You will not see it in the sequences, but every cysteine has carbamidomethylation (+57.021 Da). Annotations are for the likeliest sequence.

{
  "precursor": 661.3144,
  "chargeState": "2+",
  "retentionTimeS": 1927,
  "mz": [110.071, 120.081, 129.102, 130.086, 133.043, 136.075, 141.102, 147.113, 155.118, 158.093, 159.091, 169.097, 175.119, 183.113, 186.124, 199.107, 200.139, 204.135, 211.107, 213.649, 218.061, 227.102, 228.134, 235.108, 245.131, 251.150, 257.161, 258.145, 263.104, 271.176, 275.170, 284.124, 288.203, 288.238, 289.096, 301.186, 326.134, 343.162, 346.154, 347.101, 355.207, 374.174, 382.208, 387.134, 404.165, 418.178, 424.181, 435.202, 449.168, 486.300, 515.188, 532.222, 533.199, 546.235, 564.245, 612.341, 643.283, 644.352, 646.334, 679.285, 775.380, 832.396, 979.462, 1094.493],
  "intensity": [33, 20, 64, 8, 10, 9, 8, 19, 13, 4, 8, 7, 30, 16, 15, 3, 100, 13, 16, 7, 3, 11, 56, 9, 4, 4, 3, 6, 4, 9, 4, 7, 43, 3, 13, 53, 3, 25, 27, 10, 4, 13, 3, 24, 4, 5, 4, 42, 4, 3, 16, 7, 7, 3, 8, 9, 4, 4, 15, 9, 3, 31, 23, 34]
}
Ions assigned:
  147.113 y1 +K
  204.135 y2 +G
  301.186 y3 +P
  486.300 y5 +GK
  646.334 y6 +C
  775.380 y7 +E
  832.396 y8 +G
  979.462 y9 +F
  1094.493 y10 +D
  228.134 b2 +NL
  343.162 b3 +D
  129.102 y1-H2O
  130.086 y1-NH3
  186.124 y2-H2O
  211.107 b2-NH3
  326.134 b3-NH3
  200.139 a2
  218.061 int. CG
  235.108 int. DF-CO
  263.104 int. DF
  346.154 int. CGK
  347.101 int. GEC
  449.168 int. DFGE
  120.081 imm(F)
  133.043 imm(C(cam))
What it could be: {"NLDFGECGKPGK": "85%", "NIDFGECGKPGK": "15%"}
I/L variants: identical fragment masses.
Chemical formula: C56H88N16O19S | Calculated mass: 1320.6132 Da

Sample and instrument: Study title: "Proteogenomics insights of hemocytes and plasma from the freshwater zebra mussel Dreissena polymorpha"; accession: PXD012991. Species sampled: Dreissena polymorpha. Proteolytic enzyme: trypsin. What were the spectra measured on? Q Exactive.